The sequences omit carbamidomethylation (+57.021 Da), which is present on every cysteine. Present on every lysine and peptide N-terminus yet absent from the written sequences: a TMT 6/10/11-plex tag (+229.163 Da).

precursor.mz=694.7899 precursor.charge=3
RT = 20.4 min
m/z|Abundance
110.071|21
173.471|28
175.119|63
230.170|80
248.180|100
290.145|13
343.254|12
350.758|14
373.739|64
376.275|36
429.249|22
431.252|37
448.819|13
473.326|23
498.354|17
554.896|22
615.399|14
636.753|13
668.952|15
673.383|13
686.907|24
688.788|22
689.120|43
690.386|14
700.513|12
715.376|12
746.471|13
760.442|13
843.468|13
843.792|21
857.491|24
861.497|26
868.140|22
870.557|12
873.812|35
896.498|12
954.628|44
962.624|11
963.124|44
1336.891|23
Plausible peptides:
1. IKPVVIIN[Deamidated]KVDR [near certain]
Elemental formula: C88[13C]12H175N20[15N]3O23 | Precursor mass error: -3.2 ppm | Share of listed intensity explained: 52% | Backbone bonds with an ion: 9 of 11 | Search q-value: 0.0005 | From protein: Elongation factor 2 (CTHT_0033570, G0S5T7) | Order taken from the database: P3-V4, K9-V10
Fragment ions: 230.170 (tag ion), 373.739 (y4^2), 175.119 (y1), 954.628 (b11^2), 689.120 (parent-NH3^3), 431.252 (y5^2), 861.497 (y5), 1336.891 (b8), 554.896 (b6^2), 688.788 (parent-H2O^3), 498.354 (b5^2), 668.952 (b8^2), 350.758 (b2^2), 448.819 (b4^2), 746.471 (y4), 290.145 (y2), 700.513 (b2), 870.557 (y11^2), 343.254 (b1)

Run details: The biological source of the sample is Thermochaetoides thermophila. The digesting enzyme was trypsin. Acquired on Q Exactive Plus with HCD.